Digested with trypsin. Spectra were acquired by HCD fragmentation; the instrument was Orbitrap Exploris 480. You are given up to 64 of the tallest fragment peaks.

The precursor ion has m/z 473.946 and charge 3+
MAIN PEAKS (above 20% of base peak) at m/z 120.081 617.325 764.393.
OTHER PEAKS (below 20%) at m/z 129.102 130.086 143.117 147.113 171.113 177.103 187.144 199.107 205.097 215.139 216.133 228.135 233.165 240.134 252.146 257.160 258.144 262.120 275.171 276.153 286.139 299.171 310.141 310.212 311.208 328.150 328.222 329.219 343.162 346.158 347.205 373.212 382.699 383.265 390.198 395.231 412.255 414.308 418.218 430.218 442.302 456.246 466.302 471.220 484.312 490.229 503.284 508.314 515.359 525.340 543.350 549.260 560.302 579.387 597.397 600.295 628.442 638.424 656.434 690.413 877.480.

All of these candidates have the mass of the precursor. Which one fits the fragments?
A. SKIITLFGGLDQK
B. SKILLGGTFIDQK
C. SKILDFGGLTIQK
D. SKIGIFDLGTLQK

Answer: A

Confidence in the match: 99%
What each peak is: 120.08 [imm(F)] | 129.10 [y1-H2O] | 130.09 [y1-NH3] | 143.12 [internal GL-CO] | 147.11 [y1] | 171.11 [internal GL] | 177.10 [internal FG-CO] | 187.14 [internal IT-CO] | 199.11 [b2-NH3] | 205.10 [internal FG] | 215.14 [internal IT] | 216.13 [b2] | 228.14 [internal GGL] | 252.15 [y4 2+] | 257.16 [y2-H2O] | 258.14 [y2-NH3] | 262.12 [internal FGG] | 275.17 [y2] | 286.14 [internal GLD] | 310.21 [internal IIT-H2O] | 311.21 [b3-H2O] | 328.22 [internal IIT] | 329.22 [b3] | 343.16 [internal GGLD] | 382.70 [y7 2+] | 390.20 [y3] | 414.31 [a4] | 442.30 [b4] | 503.28 [y4] | 525.34 [b5-H2O] | 543.35 [b5] | 560.30 [y5] | 600.30 [y6-NH3] | 617.33 [y6] | 628.44 [a6] | 638.42 [b6-H2O] | 656.43 [b6] | 764.39 [y7] | 877.48 [y8]